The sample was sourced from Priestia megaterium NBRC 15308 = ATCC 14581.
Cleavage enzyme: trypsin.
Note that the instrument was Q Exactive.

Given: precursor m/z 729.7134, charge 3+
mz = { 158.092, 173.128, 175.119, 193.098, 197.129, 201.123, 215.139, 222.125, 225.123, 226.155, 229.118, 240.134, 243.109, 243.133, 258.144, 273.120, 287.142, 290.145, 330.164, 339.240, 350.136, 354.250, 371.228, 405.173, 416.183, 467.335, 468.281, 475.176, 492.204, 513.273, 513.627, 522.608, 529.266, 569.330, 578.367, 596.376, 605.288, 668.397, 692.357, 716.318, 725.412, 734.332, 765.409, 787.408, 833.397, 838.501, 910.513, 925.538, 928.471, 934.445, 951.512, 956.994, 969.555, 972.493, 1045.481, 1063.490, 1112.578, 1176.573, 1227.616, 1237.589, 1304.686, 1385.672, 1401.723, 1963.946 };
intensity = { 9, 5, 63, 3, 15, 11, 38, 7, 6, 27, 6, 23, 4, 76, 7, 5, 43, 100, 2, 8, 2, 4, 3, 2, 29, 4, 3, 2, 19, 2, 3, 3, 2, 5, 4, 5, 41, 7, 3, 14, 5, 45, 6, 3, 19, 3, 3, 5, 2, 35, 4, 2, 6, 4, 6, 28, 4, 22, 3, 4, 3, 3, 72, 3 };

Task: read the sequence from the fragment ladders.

Precursor record: m/z 729.7134 | charge 3+ | neutral mass 2186.118 Da.

y series, C-terminal end first, starting from the mass of water plus a proton (19.018):
y1 175.119: +156.101 = R
y2 290.145: +115.026 = D
y3 405.173: +115.028 = D
y4 492.204: +87.031 = S
y5 605.288: +113.084 = L/I
y6 734.332: +129.044 = E
y7 833.397: +99.065 = V
y8 934.445: +101.048 = T
y9 1063.490: +129.045 = E
y10 1176.573: +113.083 = L/I
y12 1401.723: +225.150 = a gap that could be K + P
Whole peptide (MH+) minus the last y ion: 785.40 = a gap, not read here

The b-ion series, read from the N-terminus, with a start of 1.007 (one proton):
b 287.142: +286.135 = a gap, not read here
b 416.183: +129.041 = E
b 529.266: +113.083 = L/I

b 529.266 plus y 1401.723 differs from the neutral mass plus two protons by 257.14 = a gap that could be E + K, or R + T

Reading, N- to C-terminus: <286.135>EL<257.14><225.150>LETVELSDDR (unresolved stretches are given as masses). I and L are not distinguished.

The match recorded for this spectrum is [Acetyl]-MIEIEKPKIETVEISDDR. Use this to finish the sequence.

[Acetyl]-MI weighs 286.135, for the gap of 286.135.
EK weighs 257.138, for the gap of 257.14.
PK weighs 225.148, for the gap of 225.150.
Peptide mass: 2186.114 Da (calculated).

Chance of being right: 99%
Ions assigned: 158.092 -> y1-NH3; 173.128 -> TV-CO internal; 175.119 -> y1; 201.123 -> TV internal; 215.139 -> IE-CO internal; 225.123 -> IE-H2O internal; 226.155 -> KP internal; 229.118 -> VE internal; 240.134 -> EK-H2O internal; 243.133 -> IE internal; 258.144 -> EK internal; 273.120 -> y2-NH3; 287.142 -> b2; 290.145 -> y2; 330.164 -> ETV internal; 339.240 -> PKI internal; 354.250 -> KPK internal; 371.228 -> IEK internal; 405.173 -> y3; 416.183 -> b3; 467.335 -> KPKI internal; 468.281 -> IEKP internal; 475.176 -> y4-NH3; 492.204 -> y4; 529.266 -> b4; 569.330 -> PKIET internal; 605.288 -> y5; 668.397 -> PKIETV internal; 692.357 -> y12-H2O(2+); 716.318 -> y6-H2O; 734.332 -> y6; 765.409 -> y13(2+); 833.397 -> y7; 934.445 -> y8; 1045.481 -> y9-H2O; 1063.490 -> y9; 1176.573 -> y10; 1401.723 -> y12